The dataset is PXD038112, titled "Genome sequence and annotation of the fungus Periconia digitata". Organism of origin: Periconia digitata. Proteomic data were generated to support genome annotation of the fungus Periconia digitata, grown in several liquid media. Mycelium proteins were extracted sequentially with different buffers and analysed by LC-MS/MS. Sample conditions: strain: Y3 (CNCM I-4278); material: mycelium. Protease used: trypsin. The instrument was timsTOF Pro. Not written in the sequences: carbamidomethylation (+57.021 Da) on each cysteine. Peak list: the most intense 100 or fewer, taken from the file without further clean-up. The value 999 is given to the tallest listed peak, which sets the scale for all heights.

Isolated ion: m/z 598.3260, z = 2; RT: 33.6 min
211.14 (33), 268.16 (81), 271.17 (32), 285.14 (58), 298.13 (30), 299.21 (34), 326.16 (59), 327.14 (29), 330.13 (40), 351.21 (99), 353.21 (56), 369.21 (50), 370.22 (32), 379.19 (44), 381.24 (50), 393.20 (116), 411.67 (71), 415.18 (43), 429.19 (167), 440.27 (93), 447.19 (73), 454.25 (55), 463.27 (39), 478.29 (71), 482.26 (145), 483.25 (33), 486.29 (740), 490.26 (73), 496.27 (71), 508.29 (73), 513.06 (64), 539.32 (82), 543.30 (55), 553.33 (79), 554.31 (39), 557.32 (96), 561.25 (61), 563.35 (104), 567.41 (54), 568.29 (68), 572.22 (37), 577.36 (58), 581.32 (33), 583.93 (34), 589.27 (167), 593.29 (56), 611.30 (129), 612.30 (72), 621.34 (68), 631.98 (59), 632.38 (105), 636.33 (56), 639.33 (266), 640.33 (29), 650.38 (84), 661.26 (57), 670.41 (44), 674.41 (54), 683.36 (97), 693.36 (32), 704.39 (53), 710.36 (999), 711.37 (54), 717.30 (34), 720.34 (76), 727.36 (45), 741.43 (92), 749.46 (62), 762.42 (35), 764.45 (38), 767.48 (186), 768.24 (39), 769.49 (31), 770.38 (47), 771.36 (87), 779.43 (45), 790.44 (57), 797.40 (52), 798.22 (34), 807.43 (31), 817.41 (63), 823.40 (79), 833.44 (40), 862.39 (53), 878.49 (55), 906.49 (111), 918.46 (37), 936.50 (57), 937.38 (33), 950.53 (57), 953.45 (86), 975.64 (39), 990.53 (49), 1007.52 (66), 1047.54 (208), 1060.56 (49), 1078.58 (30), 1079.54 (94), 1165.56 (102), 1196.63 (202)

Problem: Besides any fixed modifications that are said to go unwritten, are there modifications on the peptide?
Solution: None to report.

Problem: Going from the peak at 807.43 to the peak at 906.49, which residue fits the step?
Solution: Spacing 99.06 -> valine (V), residue mass 99.07.

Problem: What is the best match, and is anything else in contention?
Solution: VEEAPLAPVTAV
Conf.: 0.99

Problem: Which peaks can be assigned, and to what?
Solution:
int. EEA 330.13
int. APVT 369.21
y5 486.29
y6-H2O 539.32
y6 557.32
b6 639.33
y7 670.41
b7 710.36
b7 isotope 711.37
y8-H2O 749.46
a8 779.43
b8 807.43
a9 878.49
b9 906.49
b10 1007.52
b11-H2O 1060.56
b11 1078.58